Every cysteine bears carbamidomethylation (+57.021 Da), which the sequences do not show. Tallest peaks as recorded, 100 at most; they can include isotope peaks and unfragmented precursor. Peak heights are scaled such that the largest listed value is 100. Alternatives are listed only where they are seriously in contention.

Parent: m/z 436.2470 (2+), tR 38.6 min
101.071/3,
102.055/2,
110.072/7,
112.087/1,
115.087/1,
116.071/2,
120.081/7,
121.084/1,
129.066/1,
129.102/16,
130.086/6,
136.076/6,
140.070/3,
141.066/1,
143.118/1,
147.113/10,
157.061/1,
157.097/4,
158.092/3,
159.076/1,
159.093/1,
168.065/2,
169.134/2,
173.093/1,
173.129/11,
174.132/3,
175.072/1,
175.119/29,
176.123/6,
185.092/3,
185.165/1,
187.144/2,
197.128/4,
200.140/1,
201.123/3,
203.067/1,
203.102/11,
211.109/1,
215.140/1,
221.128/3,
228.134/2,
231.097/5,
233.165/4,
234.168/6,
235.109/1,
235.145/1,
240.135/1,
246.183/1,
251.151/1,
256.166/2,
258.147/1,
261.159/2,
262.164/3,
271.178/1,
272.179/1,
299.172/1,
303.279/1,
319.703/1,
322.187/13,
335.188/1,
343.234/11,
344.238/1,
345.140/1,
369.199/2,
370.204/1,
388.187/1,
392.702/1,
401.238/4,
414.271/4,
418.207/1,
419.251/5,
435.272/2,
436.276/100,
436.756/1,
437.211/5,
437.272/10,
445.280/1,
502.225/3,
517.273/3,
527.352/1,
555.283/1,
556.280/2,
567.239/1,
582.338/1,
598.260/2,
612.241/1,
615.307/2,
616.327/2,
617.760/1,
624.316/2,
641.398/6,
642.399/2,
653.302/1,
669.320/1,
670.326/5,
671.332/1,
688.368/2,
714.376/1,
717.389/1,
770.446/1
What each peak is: 147.113 = y1, 246.183 = y2, 343.234 = y3, 414.271 = y4, 527.352 = y5, 641.398 = y6, 770.446 = y7, 231.097 = b2, 345.140 = b3, 129.102 = y1-H2O, 130.086 = y1-NH3, 203.102 = a2, 299.172 = int. NLA, 102.055 = E immonium, 344.238 = y3 iso1, 642.399 = y6 iso1
First choice: TENLAPVK, near certain, 99%
Modifications: none
Mass error: -1.9 ppm
Explained intensity: 19%
Bond coverage: 7 of 7
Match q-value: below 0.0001
Protein match: Fasciculation and elongation protein zeta-1 (FEZ1, Q99689)
Taxon: Homo sapiens
Measured neutral mass: 870.479 Da
Order not shown by the fragments: none

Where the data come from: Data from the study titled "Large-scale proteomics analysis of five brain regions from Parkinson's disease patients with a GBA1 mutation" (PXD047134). The sample under study is from Homo sapiens. Tissue lysed in 5% SDS, S-Trap digestion with trypsin, nanoUPLC C18 (T3 HSS) 150 min gradient, Q Exactive HFX, data-dependent acquisition Top20. Sample details: material: brain tissue; clinical group: idiopathic Parkinson's disease. Protein cleavage by trypsin. These are HCD spectra.